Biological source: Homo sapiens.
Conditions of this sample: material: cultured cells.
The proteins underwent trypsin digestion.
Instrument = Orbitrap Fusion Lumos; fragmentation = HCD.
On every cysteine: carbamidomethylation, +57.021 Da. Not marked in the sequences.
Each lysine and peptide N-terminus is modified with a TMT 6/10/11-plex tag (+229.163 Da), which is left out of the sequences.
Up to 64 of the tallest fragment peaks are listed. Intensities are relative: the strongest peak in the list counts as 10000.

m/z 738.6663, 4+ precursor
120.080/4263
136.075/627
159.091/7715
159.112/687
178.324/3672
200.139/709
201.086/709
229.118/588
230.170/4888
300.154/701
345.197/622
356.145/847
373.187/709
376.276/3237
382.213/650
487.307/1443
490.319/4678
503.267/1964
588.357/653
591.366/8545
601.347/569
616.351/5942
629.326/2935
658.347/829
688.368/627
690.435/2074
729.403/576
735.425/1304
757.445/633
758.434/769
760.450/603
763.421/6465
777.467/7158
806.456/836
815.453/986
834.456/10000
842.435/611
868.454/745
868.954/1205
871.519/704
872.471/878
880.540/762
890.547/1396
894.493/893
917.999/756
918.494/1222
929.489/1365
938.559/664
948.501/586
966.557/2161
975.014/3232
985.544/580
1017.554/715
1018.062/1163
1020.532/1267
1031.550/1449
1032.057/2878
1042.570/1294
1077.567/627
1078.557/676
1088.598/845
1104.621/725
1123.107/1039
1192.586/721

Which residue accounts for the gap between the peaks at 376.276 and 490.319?
Between the peaks lies a gap of 114.043, matching asparagine (N), for which the residue mass is 114.043.

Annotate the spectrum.
y1 at 376.276 | y2 at 490.319 | y3 at 591.366 | y4 at 690.435 | y5 at 777.467 | y6 at 890.547 | y12^2 at 880.540 | y14^2 at 966.557 | b1 at 345.197 | b3 at 503.267 | b4 at 616.351 | b5 at 763.421 | b6 at 834.456 | b7 at 1020.532 | b8 at 1077.567 | b9 at 1192.586 | b12^2 at 868.454 | b13^2 at 917.999 | b14^2 at 975.014 | b15^2 at 1031.550 | b17-17^2 at 1123.107 | a4 at 588.357 | a5 at 735.425 | a6 at 806.456 | EK internal at 487.307 | immonium F at 120.080 | immonium W at 159.091 | tag ion at 230.170 | b12^2 iso1 at 868.954 | b13^2 iso1 at 918.494 | b15^2 iso1 at 1032.057

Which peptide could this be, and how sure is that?
DGTLFAWGN[Deamidated]GEKVNIISVTNK
Probability correct: 98%